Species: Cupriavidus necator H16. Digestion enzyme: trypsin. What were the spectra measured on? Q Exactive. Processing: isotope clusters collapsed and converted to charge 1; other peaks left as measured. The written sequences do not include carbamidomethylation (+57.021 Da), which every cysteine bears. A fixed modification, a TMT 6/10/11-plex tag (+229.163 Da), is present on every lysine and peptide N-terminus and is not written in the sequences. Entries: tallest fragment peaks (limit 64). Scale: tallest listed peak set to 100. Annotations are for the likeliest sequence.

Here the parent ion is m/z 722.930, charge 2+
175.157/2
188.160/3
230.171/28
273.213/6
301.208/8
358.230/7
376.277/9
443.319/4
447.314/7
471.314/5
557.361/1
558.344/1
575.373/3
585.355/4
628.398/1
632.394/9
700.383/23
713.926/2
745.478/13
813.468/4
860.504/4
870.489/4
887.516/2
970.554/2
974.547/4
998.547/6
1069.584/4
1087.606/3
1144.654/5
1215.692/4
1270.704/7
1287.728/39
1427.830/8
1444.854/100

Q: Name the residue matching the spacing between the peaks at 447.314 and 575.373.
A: Gap: 128.059 | Match: glutamine (Q) | Residue mass: 128.059

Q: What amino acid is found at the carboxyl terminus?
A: Lysine, K.

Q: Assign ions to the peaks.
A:
- y1 +K, 376.277
- y2 +A, 447.314
- y3 +Q, 575.373
- y4 +G, 632.394
- y5 +L, 745.478
- y6 +D, 860.504
- y7 +N, 974.547
- y9 +GL, 1144.654
- b1 +A, 301.208
- b2 +G, 358.230
- b3 +L, 471.314
- b4 +N, 585.355
- b5 +D, 700.383
- b6 +L, 813.468
- b7 +G, 870.489
- b8 +Q, 998.547
- b9 +A, 1069.584
- y3-18, 557.361
- y3-17, 558.344
- a1, 273.213
- a3, 443.319
- a8, 970.554
- p-18(2+), 713.926
- p, 1444.854
- whole tag, 230.171

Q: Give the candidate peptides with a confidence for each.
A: AGLNDLGQAK - 99%

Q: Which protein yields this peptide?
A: Chaperonin GroEL (groEL, Q0KDR7), residues 312 to 321.

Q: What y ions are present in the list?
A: y1, y2, y3, y4, y5, y6, y7 and y9.

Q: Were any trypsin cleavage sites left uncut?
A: The peptide contains none.

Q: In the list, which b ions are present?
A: b1, b2, b3, b4, b5, b6, b7, b8 and b9.